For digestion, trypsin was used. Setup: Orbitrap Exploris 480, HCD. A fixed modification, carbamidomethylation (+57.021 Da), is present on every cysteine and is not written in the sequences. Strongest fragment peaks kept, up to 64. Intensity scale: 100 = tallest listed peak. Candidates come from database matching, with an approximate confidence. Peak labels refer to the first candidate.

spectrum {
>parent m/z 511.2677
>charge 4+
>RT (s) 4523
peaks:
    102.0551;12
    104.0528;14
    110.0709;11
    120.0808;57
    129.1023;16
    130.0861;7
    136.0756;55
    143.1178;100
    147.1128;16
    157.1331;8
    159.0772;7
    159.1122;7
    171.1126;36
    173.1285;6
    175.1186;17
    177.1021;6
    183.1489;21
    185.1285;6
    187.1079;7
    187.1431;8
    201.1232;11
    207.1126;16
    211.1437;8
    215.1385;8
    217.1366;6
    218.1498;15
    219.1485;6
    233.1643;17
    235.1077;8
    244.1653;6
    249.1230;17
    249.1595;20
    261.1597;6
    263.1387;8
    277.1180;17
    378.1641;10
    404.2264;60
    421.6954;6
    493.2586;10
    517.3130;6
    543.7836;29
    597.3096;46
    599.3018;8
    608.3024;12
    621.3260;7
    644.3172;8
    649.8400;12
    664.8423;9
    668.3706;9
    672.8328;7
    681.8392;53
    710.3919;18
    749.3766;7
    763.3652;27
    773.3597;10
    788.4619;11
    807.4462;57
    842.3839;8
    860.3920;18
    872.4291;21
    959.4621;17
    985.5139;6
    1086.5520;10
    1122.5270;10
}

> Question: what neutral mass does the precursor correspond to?
Subtract 1.00728 from the m/z and multiply the result by 4: 2041.042 Da.

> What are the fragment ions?
175.12 y1, 597.31 y5, 710.39 y6, 807.45 y7, 404.23 y7²⁺, 644.32 b5, 773.36 b6, 860.39 b7, 959.46 b8, 1122.53 b9, 842.38 b7-H2O, 421.70 b7-H2O²⁺, 217.14 a2, 102.06 immonium E, 104.05 immonium M, 110.07 immonium H, 136.08 immonium Y

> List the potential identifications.
1. MLRENESVYIPLGEVHR (prob. 99%)

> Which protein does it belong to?
mannose-1-phosphate guanylyltransferase (RL3674, Q1MD16, Rhizobium johnstonii), residues 936 to 952; number of other genes with the same peptide: 15.